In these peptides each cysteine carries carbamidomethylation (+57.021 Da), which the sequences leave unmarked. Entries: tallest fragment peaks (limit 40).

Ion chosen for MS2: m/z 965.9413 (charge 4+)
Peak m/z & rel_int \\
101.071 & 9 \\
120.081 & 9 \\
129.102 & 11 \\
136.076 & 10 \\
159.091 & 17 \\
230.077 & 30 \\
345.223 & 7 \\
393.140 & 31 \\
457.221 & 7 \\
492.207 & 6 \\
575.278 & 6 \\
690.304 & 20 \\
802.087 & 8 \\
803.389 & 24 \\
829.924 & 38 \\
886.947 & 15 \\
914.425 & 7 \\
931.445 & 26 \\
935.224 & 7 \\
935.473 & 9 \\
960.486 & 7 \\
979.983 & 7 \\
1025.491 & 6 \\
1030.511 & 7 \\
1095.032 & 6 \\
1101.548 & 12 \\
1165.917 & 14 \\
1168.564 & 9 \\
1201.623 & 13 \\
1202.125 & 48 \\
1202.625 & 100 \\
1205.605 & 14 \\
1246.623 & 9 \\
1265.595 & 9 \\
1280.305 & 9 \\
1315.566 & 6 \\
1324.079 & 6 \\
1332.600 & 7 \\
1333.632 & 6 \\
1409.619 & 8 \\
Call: EYNDYKLVFCPQQAEDNKCEDIGIQIDDDGIR, probability 0.90
Mods: only the fixed ones
Molecular formula: C164H250N44O60S2
Theoretical neutral mass: 3859.7305 Da
Bond coverage: 8 of 31
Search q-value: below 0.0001
Observed mass: 3859.736 Da
Order taken from the database: E1-V8, F9-C10, P11-I22, G23-I24, G30-R32
Fragment ions: YND internal at 393.14; y8+ at 931.45; y7+ at 803.39; y6+ at 690.30; y10+ at 1101.55; Y immonium at 136.08; Q immonium at 101.07; F immonium at 120.08; y24-H2O++ at 1409.62; y3+ at 345.22; y8-NH3+ at 914.43; b10+ at 1332.60; y8-H2O++ at 457.22; b8+ at 1025.49; y5+ at 575.28; b10-NH3+ at 1315.57

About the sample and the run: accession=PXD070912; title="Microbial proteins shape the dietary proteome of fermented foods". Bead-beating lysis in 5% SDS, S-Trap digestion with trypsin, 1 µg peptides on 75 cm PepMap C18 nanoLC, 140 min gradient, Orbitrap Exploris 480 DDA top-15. Experimental condition: material: tempeh; extract: SDS lysate, S-Trap tryptic peptides. The enzyme used for digestion was trypsin. Acquisition details: instrument Orbitrap Exploris 480, fragmentation HCD.